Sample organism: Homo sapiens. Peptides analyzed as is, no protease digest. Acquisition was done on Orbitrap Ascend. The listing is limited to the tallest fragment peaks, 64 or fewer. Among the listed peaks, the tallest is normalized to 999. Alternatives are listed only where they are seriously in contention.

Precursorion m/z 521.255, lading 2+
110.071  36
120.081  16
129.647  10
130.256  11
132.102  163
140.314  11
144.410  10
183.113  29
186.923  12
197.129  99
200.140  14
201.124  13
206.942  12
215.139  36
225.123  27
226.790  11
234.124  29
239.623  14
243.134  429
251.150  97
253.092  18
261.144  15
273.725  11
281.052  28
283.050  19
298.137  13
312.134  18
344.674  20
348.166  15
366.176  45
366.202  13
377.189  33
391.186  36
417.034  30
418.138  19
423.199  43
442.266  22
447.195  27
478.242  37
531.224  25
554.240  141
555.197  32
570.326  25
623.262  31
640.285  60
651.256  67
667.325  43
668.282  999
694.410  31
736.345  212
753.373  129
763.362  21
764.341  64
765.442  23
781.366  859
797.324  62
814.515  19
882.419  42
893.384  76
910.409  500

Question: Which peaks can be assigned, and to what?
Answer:
132.10  y1
261.14  y2
251.15  b2
366.18  b3
423.20  b4
554.24  b5
668.28  b6
781.37  b7
391.19  b7++
910.41  b8
243.13  y2-H2O
348.17  b3-H2O
651.26  b6-NH3
763.36  b7-H2O
764.34  b7-NH3
893.38  b8-NH3
447.20  b8-NH3++
640.29  a6
753.37  a7
882.42  a8
253.09  internal-HD
418.14  internal-DGMN
110.07  H immonium

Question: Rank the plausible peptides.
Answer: IHDGMNLEL
Confidence: 99%

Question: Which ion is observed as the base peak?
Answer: mz=668.282; ion=b6; description=the first 6 residues (IHDGMN), charge 1+